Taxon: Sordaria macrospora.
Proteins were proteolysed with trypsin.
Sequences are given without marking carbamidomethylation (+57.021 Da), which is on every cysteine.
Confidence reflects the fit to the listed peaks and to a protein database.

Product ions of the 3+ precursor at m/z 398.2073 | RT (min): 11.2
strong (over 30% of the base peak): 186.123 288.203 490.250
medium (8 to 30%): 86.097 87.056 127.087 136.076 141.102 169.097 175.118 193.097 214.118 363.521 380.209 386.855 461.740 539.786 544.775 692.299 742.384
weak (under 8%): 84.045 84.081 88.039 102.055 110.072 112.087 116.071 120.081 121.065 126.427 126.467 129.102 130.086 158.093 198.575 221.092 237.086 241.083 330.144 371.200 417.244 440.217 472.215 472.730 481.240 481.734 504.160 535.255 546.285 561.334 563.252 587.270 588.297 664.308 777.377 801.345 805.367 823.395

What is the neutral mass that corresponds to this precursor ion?
By the relation M = (m/z − 1.00728) × 3, M is 1191.600 Da.

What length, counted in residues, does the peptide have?
10 residues.

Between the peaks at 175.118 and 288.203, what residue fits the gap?
Difference 113.085, in line with leucine or isoleucine (L/I) (residue mass 113.084).

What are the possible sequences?
  NVGYGREELR (99%)

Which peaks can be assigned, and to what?
immonium E-H2O	84.05
immonium L/I	86.10
a1	87.06
immonium E	102.06
immonium R-NH3	112.09
immonium Y	136.08
y1-NH3	158.09
y1	175.12
a2	186.12
internal-GY-CO	193.10
b2	214.12
internal-GY	221.09
y2	288.20
y6-H2O²⁺	371.20
y6²⁺	380.21
y3	417.24
y7²⁺	461.74
internal-GREE	472.22
y8-H2O²⁺	481.24
y8-NH3²⁺	481.73
y8²⁺	490.25
y9²⁺	539.79
y4	546.29
y6-NH3	742.38